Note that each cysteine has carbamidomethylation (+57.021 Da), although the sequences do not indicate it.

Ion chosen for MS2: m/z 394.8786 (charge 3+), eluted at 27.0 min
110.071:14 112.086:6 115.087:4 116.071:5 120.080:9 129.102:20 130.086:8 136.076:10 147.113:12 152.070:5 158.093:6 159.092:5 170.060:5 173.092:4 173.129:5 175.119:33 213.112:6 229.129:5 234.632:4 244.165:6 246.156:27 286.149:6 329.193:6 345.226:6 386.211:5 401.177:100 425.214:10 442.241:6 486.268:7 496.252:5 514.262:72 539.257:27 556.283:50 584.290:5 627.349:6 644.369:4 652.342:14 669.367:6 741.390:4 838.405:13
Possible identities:
1) REDLLNN[Ammonia-loss]VAR (90%)
Chemical formula: C49H83N17O17 | Calculated mass: 1181.6153 Da | Precursor error: -1.1 ppm | Explained intensity: 75% | Backbone bonds with an ion: 8 of 9 | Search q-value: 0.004 | Organism: Mus musculus | Precursor neutral mass: 1181.614 Da
Peak assignments:
- 175.12: y1
- 246.16: y2
- 345.23: y3
- 442.24: y4
- 556.28: y5
- 669.37: y6
- 286.15: b2
- 401.18: b3
- 514.26: b4
- 627.35: b5
- 741.39: b6
- 838.41: b7
- 158.09: y1-NH3
- 229.13: y2-NH3
- 425.21: y4-NH3
- 213.11: y4-NH3^2+
- 539.26: y5-NH3
- 652.34: y6-NH3
- 496.25: b4-H2O
- 486.27: a4
- 112.09: R-NH3 immonium

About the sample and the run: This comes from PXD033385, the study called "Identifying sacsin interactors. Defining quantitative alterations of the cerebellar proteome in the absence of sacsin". Organisms in this study: Homo sapiens and Mus musculus. Experimental condition: strain: C57BL/6; material: cerebellum; genotype: wild type; extract: whole tissue lysate (8 M urea); method: Orbitrap Exploris 480. Digestion of the proteins employed trypsin. Peptide fragmentation: HCD.